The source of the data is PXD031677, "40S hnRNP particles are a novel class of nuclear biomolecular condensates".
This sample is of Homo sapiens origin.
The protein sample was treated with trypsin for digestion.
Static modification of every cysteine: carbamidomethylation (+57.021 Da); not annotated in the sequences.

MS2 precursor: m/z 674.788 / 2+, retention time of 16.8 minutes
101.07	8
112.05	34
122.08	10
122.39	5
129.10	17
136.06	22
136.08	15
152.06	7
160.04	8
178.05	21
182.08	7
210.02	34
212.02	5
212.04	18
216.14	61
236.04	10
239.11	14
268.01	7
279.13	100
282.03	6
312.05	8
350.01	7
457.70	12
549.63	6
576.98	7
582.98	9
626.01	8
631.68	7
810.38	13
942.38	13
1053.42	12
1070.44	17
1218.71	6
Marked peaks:
imm Q	101.07
imm Y	136.08
y1	182.08
y2	279.13
b9	942.38
b10-NH3	1053.42
b10	1070.44
Best hit: GGGNHQNNYQPY
ID confidence: 90%
Runners-up: none found
Modified residues: none
Chemical formula: C57H77N19O20
Calculated mass: 1347.5592 Da
Explained intensity: 32%
Bonds covered: 3 of 11
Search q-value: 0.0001
From protein: Heterogeneous nuclear ribonucleoprotein D-like (HNRNPDL, O14979)
Position in protein: 409-420
Neutral mass: 1347.561 Da